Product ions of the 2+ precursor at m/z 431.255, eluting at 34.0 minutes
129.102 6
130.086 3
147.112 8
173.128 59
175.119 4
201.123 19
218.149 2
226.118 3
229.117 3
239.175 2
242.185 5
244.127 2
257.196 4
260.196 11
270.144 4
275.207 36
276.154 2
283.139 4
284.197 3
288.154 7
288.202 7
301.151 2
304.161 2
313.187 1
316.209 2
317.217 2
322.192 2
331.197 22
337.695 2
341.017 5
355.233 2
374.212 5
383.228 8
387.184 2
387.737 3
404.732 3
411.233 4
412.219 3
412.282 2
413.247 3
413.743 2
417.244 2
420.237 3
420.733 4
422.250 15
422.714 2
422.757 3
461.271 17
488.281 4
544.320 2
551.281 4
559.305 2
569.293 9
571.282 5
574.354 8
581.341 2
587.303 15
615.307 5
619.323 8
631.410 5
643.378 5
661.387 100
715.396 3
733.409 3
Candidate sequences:
#1 SISLGEKK, 0.99
Formula: C37H68N10O13 | Calculated mass: 860.4967 Da | Bonds covered: 6 of 7 | Order not fixed by the main ion series: G5-E6
Marked peaks: 147.11 = y1; 275.21 = y2; 461.27 = y4; 574.35 = y5; 661.39 = y6; 331.20 = y6++; 387.74 = y7++; 201.12 = b2; 288.15 = b3; 587.30 = b6; 715.40 = b7; 129.10 = y1-H2O; 130.09 = y1-NH3; 257.20 = y2-H2O; 643.38 = y6-H2O; 322.19 = y6-H2O++; 270.14 = b3-H2O; 383.23 = b4-H2O; 569.29 = b6-H2O; 173.13 = a2; 559.31 = a6; 422.25 = precursor-H2O++; 387.18 = int SLGE

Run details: Enzyme: trypsin. MS/MS on LTQ Orbitrap Velos, fragmentation by CID.